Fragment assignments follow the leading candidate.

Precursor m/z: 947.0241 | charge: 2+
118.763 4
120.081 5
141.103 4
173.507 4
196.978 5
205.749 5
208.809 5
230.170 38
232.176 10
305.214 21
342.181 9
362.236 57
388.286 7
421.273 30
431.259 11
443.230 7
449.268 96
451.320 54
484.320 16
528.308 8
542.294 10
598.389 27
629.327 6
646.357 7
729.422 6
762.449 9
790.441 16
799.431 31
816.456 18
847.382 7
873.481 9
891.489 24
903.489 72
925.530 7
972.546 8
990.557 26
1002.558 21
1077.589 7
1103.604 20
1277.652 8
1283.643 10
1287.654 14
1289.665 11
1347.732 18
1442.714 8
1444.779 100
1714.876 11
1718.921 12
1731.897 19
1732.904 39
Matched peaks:
imm F: 120.081
cleaved tag: 305.214
internal-PPF: 342.181
b1+: 362.236
a2+: 421.273
b2-H2O+: 431.259
internal-PPFT: 443.230
b2+: 449.268
y1+: 451.320
b3-H2O+: 528.308
internal-PPFTV: 542.294
y2+: 598.389
internal-PPFTVS: 629.327
a5+: 762.449
b5+: 790.441
y3-NH3+: 799.431
y3+: 816.456
b6-H2O+: 873.481
b6+: 891.489
y4+: 903.489
b7-H2O+: 972.546
b7+: 990.557
y5+: 1002.558
b8+: 1077.589
y6+: 1103.604
b9-H2O+: 1277.652
y8+: 1347.732
b10+: 1442.714
y9+: 1444.779
Peptide: [TMTpro]-GSPPFTVSW[Dioxidation]FK[TMTpro]
Certainty: probable, 90%
PTMs: a TMTpro tag on the N-terminus, dioxidation on W9 and a TMTpro tag on K11
Monoisotopic mass: 1892.0329 Da
Mass error: +0.4 ppm
Intensity explained: 75%
Backbone bonds with an ion: 9 of 10
Protein: Titin (Ttn, A2ASS6)
Location: 8688-8698
Species: Mus musculus

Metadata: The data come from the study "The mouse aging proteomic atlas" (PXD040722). Origin (species): Mus musculus. Sample details: strain: C57BL/6J; genotype: wild type; mixed in run: ages 6, 15, 24 and 30 months. Protease used: trypsin. Recorded on Orbitrap Fusion Lumos.